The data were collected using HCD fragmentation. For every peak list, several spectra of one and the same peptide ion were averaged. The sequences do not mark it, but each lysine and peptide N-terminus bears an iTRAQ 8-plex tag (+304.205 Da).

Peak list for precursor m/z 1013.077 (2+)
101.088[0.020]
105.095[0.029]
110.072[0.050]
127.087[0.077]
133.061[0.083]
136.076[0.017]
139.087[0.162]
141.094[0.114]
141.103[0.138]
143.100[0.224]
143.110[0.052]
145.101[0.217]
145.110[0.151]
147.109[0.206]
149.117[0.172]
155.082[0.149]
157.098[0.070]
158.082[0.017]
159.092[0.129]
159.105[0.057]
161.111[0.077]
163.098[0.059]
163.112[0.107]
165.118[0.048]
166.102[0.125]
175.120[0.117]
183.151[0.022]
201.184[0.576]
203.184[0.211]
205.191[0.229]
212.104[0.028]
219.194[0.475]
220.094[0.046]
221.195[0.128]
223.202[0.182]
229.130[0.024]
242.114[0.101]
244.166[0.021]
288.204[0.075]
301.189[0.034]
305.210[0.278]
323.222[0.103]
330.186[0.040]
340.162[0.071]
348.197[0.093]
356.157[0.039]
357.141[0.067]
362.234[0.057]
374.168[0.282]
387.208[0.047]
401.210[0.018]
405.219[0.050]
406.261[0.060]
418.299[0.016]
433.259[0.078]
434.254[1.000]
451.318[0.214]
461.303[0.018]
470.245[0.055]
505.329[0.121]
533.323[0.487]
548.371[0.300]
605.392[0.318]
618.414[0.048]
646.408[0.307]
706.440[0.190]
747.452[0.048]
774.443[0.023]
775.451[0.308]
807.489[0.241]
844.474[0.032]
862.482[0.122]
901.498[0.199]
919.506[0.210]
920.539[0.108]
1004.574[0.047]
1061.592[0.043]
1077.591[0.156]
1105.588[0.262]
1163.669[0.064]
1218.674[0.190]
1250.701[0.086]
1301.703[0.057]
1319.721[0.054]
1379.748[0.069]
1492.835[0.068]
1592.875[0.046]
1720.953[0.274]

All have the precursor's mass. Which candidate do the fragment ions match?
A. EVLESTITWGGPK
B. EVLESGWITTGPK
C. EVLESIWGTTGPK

B, that is, EVLESGWITTGPK. Looking at matched b and y ions, we get 12 for A, 18 for B and 16 for C.

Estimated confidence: 99%
Annotation:
* 127.087 = internal-GP-CO
* 155.082 = internal-GP
* 159.092 = immonium W
* 305.210 = tag ion
* 406.261 = a1
* 434.254 = b1
* 451.318 = y1
* 505.329 = a2
* 533.323 = b2
* 548.371 = y2
* 605.392 = y3
* 618.414 = a3
* 646.408 = b3
* 706.440 = y4
* 747.452 = a4
* 775.451 = b4
* 807.489 = y5
* 844.474 = b5-H2O
* 862.482 = b5
* 901.498 = b6-H2O
* 919.506 = b6
* 1004.574 = prec-NH3(2+)
* 1077.591 = a7
* 1105.588 = b7
* 1163.669 = y8
* 1218.674 = b8
* 1250.701 = y9
* 1301.703 = b9-H2O
* 1319.721 = b9
* 1379.748 = y10
* 1492.835 = y11